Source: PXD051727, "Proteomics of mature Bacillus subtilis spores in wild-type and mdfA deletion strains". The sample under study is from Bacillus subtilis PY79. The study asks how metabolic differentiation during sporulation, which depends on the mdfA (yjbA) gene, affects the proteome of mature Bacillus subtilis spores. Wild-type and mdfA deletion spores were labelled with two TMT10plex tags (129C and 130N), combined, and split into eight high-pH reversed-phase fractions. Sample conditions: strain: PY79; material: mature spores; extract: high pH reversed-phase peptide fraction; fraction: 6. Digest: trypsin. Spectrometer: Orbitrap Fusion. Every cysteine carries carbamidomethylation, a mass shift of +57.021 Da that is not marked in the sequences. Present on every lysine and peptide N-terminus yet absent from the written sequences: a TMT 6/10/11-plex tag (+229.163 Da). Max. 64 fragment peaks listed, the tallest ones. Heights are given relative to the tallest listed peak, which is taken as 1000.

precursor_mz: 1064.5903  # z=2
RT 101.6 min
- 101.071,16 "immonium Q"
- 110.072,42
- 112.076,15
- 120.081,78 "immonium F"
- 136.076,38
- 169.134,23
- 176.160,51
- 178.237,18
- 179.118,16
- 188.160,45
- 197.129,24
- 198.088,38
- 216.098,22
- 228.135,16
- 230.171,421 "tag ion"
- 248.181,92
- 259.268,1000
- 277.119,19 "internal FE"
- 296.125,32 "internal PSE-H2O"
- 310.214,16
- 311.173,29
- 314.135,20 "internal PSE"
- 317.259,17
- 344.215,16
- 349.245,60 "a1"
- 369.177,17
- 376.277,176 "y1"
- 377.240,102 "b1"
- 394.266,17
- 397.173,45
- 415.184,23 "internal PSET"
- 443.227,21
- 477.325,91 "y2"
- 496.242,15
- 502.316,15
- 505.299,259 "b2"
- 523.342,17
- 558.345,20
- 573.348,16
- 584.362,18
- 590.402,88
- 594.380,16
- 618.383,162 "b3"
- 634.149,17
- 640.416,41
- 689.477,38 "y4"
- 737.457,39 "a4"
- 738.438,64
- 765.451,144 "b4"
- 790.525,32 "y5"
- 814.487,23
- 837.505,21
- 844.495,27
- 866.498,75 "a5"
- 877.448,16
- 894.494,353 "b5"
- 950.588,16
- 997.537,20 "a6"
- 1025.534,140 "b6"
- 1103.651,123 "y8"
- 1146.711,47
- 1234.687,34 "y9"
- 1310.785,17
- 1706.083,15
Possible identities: {"FQLFEMPSETVLTK": "confident"}
Error: -1.5 ppm | Share of listed intensity explained: 54% | Bonds covered: 10 of 13 | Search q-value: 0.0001 | Protein: Acetate kinase (ackA, P37877) | Location: 16-29 | Organism: Bacillus subtilis | Neutral mass: 2127.166 Da